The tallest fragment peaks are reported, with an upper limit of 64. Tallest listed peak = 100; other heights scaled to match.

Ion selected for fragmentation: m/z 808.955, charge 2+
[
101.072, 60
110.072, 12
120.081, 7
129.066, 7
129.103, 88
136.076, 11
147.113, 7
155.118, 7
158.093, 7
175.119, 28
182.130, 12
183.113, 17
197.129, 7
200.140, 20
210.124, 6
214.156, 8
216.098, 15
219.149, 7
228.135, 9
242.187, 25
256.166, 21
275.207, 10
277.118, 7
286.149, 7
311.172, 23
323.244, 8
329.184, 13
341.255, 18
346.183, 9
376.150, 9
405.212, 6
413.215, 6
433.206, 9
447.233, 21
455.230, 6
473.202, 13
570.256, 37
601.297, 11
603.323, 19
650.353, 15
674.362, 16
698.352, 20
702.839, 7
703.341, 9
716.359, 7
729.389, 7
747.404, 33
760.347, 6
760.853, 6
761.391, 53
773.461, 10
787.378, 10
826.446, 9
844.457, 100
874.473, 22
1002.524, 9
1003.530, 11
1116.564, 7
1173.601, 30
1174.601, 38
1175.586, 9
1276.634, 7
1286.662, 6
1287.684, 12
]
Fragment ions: 147.11 y(1) | 275.21 y(2) | 650.35 y(5) | 747.40 y(6) | 844.46 y(7) | 242.19 b(2) | 341.26 b(3) | 773.46 b(7) | 129.10 y(1)-H2O | 729.39 y(6)-H2O | 826.45 y(7)-H2O | 323.24 b(3)-H2O | 376.15 internal-PYD | 433.21 internal-VFEG | 455.23 internal-PPPY | 473.20 internal-PPYD | 570.26 internal-PPPYD | 601.30 internal-PPYDK | 698.35 internal-PPPYDK | 120.08 Imm-F | 136.08 Imm-Y
Best hit: LKVFEGVPPPYDKK, near certain
Elemental formula: C78H121N17O20; Share of listed intensity explained: 42%; Bond coverage: 7 of 13; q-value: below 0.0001; Order not fixed by the main ion series: L1-K2, F4-V7, P10-D12

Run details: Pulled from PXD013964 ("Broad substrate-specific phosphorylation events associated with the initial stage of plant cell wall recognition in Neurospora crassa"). The sample was taken from Neurospora crassa. The study asks how Neurospora crassa changes protein phosphorylation in the first minutes after sensing plant cell wall-related sugars. Sucrose-grown wild-type mycelium was starved briefly, then shifted for 2 min to D-galacturonic acid plus L-rhamnose, D-glucose, D-xylose, cellobiose or glucomannodextrins, or kept for 1 h without carbon, with 4 biological replicates. Global proteome and IMAC-enriched phosphoproteome were measured label-free. Experimental condition: strain: FGSC 2489; genotype: wild type; medium: Vogel's salts, pre-grown on 2% sucrose; treatment: D-galacturonic acid + L-rhamnose; dose: 1 mM each; time: 2 minute. Digest: trypsin. MS/MS acquired on Q Exactive.